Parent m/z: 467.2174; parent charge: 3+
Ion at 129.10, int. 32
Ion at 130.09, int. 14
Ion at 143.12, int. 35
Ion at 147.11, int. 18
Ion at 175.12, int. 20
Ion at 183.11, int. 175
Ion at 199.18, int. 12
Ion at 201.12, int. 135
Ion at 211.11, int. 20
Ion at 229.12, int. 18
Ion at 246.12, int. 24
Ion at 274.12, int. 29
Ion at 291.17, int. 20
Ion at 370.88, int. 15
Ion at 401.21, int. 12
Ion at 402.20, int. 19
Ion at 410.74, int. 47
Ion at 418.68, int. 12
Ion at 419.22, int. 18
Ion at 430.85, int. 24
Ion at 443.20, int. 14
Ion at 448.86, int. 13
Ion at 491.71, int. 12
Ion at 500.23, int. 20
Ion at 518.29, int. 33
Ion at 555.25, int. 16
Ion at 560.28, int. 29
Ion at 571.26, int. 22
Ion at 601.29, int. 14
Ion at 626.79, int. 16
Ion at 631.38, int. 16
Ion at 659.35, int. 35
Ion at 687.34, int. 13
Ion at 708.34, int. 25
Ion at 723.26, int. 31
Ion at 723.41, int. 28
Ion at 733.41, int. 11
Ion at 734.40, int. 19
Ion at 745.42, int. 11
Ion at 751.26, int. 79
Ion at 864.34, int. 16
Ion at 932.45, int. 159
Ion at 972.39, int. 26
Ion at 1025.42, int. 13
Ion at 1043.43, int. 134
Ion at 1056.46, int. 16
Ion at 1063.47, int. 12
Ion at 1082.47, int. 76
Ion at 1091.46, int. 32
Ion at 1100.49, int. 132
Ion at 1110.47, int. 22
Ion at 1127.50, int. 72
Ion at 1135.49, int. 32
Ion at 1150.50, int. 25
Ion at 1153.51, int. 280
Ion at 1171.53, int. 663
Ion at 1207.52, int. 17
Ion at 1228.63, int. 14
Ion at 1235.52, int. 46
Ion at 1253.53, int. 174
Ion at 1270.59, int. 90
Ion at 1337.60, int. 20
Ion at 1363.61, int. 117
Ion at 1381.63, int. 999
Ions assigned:
y1-H2O	129.10
y1-NH3	130.09
y1	147.11
a2	201.12
b2-H2O	211.11
b2	229.12
y3	291.17
y4-H2O	401.21
y4-NH3	402.20
y4	419.22
y8 2+	443.20
y9-NH3 2+	491.71
y9 2+	500.23
y5	518.29
y6	631.38
b7-H2O	751.26
b8-H2O	864.34
y10-H2O	1082.47
b10-H2O	1091.46
y10	1100.49
y11-H2O	1153.51
y11	1171.53
b12-H2O	1235.52
b12	1253.53
y12	1270.59
Match: EVATNSELVQSGK plus a calcium ion in place of two protons (+37.947 Da), site not determined - 0.90

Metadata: The sample is from Homo sapiens. Peptides were generated by digestion with trypsin. Recorded on Orbitrap Fusion Lumos. Fragments with a clear isotope pattern were recalculated as singly charged ions.